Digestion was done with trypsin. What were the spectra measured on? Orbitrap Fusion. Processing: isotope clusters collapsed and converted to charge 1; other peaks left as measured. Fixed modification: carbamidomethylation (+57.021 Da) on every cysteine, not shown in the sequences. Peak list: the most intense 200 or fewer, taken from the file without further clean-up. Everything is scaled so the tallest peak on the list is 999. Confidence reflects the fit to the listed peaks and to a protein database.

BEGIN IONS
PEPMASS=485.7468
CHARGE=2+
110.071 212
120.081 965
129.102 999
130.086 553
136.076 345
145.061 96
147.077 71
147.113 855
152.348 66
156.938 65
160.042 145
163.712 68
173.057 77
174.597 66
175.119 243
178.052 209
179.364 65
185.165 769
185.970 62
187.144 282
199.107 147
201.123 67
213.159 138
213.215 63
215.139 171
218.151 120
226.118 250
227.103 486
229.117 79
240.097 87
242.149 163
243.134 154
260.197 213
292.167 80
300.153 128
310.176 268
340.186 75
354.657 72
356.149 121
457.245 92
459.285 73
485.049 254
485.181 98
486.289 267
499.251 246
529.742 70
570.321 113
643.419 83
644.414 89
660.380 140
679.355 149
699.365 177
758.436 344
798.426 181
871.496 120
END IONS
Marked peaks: 147.11 y1, 310.18 y2, 457.25 y3, 570.32 y4, 699.37 y5, 798.43 y6, 173.06 b2, 129.10 y1-H2O, 130.09 y1-NH3, 292.17 y2-H2O, 145.06 a2, 120.08 imm F, 136.08 imm Y
Proposed sequence: DGVELFYK
Confidence in the match: 50%
Alternatives: DGVEIFYK, 50%
Leucine and isoleucine cannot be told apart here.
Measured neutral mass: 969.479 Da